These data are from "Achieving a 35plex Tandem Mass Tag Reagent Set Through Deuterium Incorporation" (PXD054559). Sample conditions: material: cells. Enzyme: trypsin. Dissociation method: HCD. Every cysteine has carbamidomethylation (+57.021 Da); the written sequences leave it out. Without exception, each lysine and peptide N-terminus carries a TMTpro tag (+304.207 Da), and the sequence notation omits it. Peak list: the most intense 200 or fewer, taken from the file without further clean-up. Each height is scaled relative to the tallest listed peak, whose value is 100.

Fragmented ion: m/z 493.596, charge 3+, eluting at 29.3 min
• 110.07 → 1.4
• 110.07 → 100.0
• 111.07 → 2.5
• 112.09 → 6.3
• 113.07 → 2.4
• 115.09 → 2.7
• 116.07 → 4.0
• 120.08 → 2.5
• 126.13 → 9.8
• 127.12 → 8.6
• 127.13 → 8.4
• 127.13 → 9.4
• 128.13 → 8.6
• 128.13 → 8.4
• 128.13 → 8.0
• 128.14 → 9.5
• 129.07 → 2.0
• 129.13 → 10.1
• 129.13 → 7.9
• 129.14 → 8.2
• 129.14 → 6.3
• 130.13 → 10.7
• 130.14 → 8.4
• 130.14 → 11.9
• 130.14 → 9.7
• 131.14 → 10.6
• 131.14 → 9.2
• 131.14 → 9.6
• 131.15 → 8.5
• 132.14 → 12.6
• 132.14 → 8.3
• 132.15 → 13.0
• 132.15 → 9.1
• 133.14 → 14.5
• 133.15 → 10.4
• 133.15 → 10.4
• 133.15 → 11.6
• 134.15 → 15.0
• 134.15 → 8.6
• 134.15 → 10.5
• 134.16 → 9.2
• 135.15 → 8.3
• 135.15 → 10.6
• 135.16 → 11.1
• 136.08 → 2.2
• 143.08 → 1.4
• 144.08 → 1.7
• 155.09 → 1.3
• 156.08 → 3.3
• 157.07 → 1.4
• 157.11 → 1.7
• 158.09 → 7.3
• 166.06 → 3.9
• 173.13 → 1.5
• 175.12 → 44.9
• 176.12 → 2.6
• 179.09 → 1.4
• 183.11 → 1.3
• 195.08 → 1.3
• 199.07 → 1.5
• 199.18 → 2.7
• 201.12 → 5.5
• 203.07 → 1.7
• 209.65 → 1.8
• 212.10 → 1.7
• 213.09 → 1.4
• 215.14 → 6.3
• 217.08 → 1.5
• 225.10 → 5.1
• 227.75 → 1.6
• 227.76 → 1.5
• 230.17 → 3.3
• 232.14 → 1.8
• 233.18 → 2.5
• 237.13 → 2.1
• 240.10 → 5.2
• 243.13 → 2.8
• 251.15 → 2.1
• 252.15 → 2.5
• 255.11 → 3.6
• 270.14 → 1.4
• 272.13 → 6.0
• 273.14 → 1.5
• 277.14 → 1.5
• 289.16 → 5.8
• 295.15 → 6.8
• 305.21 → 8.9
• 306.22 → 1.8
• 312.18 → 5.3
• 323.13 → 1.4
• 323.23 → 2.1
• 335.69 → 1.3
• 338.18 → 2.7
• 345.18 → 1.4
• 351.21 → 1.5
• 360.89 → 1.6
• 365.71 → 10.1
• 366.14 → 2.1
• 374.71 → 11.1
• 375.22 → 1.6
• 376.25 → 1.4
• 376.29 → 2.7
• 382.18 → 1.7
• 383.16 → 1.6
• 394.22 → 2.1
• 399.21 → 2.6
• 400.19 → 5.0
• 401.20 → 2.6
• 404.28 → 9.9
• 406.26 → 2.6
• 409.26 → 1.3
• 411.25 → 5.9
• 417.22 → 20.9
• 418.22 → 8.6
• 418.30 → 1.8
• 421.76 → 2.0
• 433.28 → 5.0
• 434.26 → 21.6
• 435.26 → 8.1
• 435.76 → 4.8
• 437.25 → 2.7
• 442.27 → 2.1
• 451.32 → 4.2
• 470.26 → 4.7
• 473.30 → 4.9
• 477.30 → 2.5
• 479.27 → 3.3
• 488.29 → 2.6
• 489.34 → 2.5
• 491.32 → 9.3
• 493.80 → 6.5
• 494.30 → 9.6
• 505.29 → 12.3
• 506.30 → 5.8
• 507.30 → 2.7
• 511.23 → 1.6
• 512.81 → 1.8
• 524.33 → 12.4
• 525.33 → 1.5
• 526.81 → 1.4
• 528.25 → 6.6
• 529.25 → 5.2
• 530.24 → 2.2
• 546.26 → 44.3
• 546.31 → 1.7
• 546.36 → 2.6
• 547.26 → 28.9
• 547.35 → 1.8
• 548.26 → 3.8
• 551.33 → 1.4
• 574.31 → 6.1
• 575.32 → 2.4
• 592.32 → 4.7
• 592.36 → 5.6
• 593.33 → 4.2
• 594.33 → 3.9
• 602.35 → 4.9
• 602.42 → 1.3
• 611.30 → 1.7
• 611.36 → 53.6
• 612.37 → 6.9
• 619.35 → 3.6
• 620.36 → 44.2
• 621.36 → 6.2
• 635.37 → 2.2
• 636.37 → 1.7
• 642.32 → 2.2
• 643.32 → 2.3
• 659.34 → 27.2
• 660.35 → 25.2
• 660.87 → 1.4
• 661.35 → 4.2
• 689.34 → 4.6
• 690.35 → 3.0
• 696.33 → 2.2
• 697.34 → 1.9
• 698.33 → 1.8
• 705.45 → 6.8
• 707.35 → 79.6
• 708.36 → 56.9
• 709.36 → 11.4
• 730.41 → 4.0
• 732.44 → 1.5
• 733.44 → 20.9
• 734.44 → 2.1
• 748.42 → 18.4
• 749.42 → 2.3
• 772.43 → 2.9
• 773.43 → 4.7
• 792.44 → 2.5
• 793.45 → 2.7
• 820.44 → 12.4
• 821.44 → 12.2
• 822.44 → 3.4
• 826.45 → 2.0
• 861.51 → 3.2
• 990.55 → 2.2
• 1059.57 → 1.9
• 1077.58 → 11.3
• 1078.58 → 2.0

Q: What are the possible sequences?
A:
1. EASDLLEQNR	99%

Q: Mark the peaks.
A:
y1 175.12
y2 289.16
y3 417.22
y4 546.26
y5 659.34
y6 772.43
b1 434.26
b2 505.29
b3 592.32
b4 707.35
b5 820.44
y1-H2O 157.11
y1-NH3 158.09
y2-NH3 272.13
y3-H2O 399.21
y3-NH3 400.19
y4-H2O 528.25
y5-NH3 642.32
b3-H2O 574.31
b4-H2O 689.34
a1 406.26
a2 477.30
a5 792.44
Imm-R-NH3 112.09
intact tag 305.21
tag reporter 126.13
tag reporter 127.12
tag reporter 127.13
tag reporter 127.13
tag reporter 128.13
tag reporter 128.13
tag reporter 128.13
tag reporter 128.14
tag reporter 129.13
tag reporter 129.13
tag reporter 129.14
tag reporter 129.14
tag reporter 130.13
tag reporter 130.14
tag reporter 130.14
tag reporter 130.14
tag reporter 131.14
tag reporter 131.14
tag reporter 131.14
tag reporter 131.15
tag reporter 132.14
tag reporter 132.14
tag reporter 132.15
tag reporter 132.15
tag reporter 133.14
tag reporter 133.15
tag reporter 133.15
tag reporter 133.15
tag reporter 134.15
tag reporter 134.15
tag reporter 134.15
tag reporter 134.16
tag reporter 135.15
tag reporter 135.15
tag reporter 135.16
y1 iso1 176.12
y2-NH3 iso1 273.14
intact tag iso1 306.22
y3-NH3 iso1 401.20
y3 iso1 418.22
b1 iso1 435.26
b2 iso1 506.30
b2 iso2 507.30
y4 iso1 547.26
y4 iso2 548.26
b3-H2O iso1 575.32
b4-H2O iso1 690.35
b4 iso1 708.36
b4 iso2 709.36
b5 iso1 821.44
b5 iso2 822.44

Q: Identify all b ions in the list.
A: b1, b2, b3, b4 and b5.